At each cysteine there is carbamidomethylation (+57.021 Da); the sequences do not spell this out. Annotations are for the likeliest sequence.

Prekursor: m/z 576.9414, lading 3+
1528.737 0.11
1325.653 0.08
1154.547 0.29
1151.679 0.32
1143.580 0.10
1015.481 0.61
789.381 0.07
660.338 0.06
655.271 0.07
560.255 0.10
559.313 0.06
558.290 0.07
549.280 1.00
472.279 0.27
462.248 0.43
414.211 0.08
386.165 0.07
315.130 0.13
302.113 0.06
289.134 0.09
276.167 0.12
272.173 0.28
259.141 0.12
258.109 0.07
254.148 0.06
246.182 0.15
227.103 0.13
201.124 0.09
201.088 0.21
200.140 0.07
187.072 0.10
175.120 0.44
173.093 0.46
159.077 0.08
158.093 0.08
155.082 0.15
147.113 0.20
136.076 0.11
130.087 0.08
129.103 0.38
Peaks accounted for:
- y_1 +K, 147.113
- y_2 +V, 246.182
- y_4 +PE, 472.279
- y_6 +GM, 660.338
- y_7 +E, 789.381
- y_9 +PE, 1015.481
- y_10 +K, 1143.580
- y_14, 1528.737
- b_2 +AE, 201.088
- b_3 +G, 258.109
- y_1-H2O, 129.103
- y_1-NH3, 130.087
- y_12-NH3, 1325.653
- a_2, 173.093
- GEQ internal, 315.130
Rank 1: AEGEQAKPEEGMPEVK (confident)
Calculated monoisotopic mass: 1727.8036 Da
Matched intensity: 40%
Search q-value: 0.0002
Protein's organism: Streptomyces rimosus
Observed mass: 1727.802 Da
Order not fixed by the main ion series: A1-E2, E4-A6, P8-E9, G11-M12, P13-E14

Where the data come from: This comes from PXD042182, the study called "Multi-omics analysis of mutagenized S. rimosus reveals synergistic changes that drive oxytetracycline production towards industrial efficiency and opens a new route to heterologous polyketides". The sample was prepared from Streptomyces rimosus subsp. rimosus. Digestion was done with trypsin. Note that the instrument was Q Exactive HF. The software merged each recognised isotope cluster into one peak at charge 1.